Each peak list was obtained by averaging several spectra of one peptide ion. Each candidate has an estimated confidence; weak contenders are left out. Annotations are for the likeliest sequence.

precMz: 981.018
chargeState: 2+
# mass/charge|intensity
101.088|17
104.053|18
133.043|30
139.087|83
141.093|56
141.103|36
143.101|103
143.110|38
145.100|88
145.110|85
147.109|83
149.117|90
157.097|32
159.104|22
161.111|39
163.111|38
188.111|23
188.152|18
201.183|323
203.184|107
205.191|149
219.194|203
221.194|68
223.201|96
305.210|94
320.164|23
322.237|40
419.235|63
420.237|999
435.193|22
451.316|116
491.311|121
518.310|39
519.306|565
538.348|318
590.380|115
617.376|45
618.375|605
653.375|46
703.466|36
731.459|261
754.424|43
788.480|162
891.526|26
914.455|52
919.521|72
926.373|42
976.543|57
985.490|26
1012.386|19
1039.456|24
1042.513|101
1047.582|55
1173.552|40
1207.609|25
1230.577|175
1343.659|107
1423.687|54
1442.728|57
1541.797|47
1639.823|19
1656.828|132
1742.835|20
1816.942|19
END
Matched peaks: 420.237 b1; 618.375 b3; 519.306 b2; 538.348 y2; 731.459 b4; 1230.577 y9; 788.480 b5; 491.311 a2; 451.316 y1; 590.380 a3; 1343.659 y10; 1042.513 y7; 305.210 intact tag; 919.521 b6; 976.543 b7; 1442.728 y11; 1047.582 b8; 1423.687 b11; 914.455 y5; 1541.797 y12; 653.375 y3; 754.424 y4; 1173.552 y8; 703.466 a4; 133.043 C(cam) immonium; 985.490 y6; 891.526 a6; 1207.609 b9; 104.053 M immonium
ID: [+304.2054]-DVVIGMGAC[+57.0215]TDSK[+304.2054]
Confidence: secure
Other candidates: none
Modifications: an iTRAQ 8-plex tag on the N-terminus, carbamidomethylation on C9 and an iTRAQ 8-plex tag on K13 | Calculated mass: 1960.0219 Da | Share of listed intensity explained: 66% | Bond coverage: 12 of 12 | Organism: Escherichia coli | Order taken from the database: none

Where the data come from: Species sampled: Escherichia coli. The experiment used HCD for fragmentation.